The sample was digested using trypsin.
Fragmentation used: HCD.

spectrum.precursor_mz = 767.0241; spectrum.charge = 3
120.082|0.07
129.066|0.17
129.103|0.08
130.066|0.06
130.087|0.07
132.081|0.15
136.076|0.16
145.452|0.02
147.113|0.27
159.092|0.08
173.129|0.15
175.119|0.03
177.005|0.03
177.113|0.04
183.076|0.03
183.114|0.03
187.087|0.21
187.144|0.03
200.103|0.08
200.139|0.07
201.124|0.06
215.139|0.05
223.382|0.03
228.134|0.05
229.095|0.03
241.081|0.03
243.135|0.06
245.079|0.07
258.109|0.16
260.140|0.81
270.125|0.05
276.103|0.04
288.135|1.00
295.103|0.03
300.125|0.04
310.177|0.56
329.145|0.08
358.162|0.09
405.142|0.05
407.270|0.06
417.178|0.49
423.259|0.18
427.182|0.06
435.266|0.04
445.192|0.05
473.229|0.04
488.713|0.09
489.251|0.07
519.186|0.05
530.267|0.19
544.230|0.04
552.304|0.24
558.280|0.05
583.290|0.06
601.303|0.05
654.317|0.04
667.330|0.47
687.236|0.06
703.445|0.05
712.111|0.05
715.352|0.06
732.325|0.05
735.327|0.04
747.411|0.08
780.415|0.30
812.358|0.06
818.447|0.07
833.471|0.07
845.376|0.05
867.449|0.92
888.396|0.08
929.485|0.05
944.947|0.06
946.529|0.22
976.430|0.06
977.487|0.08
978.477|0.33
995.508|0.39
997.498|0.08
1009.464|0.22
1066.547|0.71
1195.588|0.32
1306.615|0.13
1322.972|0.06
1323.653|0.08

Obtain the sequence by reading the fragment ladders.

Taking the precursor at m/z 767.0241 with its charge of 3+, we get a neutral mass of 2298.050 Da.

Reading the y ions from the C-terminus, with water plus a proton (19.018) as the start:
y1 147.113: +128.095 = K
y2 310.177: +163.064 = Y
y3 423.259: +113.082 = L/I
y4 552.304: +129.045 = E
y5 667.330: +115.026 = D
y6 780.415: +113.085 = L/I
y7 867.449: +87.034 = S
y8 995.508: +128.059 = Q
y9 1066.547: +71.039 = A
y10 1195.588: +129.041 = E
y11 1323.653: +128.065 = Q
Intact peptide (MH+) less the final y ion: 975.40 = a stretch of undetermined residues

The b-ion series, read from the N-terminus, with a start of 1.007 (one proton):
b2 288.135: +287.128 = possibly M + R, or T + W
b3 417.178: +129.043 = E
b4 530.267: +113.089 = L/I
b5 601.303: +71.036 = A
b(n) 976.430: +375.127 = a stretch of undetermined residues

From these steps alone: [gap 287.128]ELA[gap 375.127]QEAQSLDELYK. Each L may be isoleucine.

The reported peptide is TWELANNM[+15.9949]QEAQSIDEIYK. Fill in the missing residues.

TW accounts for the 287.128 gap (calc. 287.127).
NNM[+15.9949] accounts for the 375.127 gap (calc. 375.121).
Its calculated mass is 2298.047 Da, and the precursor gives 2298.050.

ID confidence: 99%
What each peak is: [(129.103, "y1-18"), (130.087, "y1-17"), (136.076, "imm. Y"), (147.113, "y1"), (159.092, "imm. W"), (173.129, "internal SI-28"), (183.114, "internal SI-18"), (200.103, "internal AQ"), (201.124, "internal SI"), (215.139, "internal EL-28"), (229.095, "internal NN"), (243.135, "internal EL"), (245.079, "internal DE"), (258.109, "internal QE"), (260.140, "a2"), (270.125, "b2-18"), (276.103, "internal M[+15.9949]Q"), (288.135, "b2"), (310.177, "y2"), (329.145, "internal QEA"), (358.162, "internal IDE"), (405.142, "internal M[+15.9949]QE"), (417.178, "b3"), (423.259, "y3"), (445.192, "internal SIDE"), (489.251, "y8-18(2+)"), (519.186, "internal NM[+15.9949]QE"), (530.267, "b4"), (552.304, "y4"), (583.290, "b5-18"), (601.303, "b5"), (667.330, "y5"), (780.415, "y6"), (812.358, "b7-17"), (867.449, "y7"), (976.430, "b8"), (978.477, "y8-17"), (995.508, "y8"), (1066.547, "y9"), (1195.588, "y10"), (1306.615, "y11-17"), (1323.653, "y11")]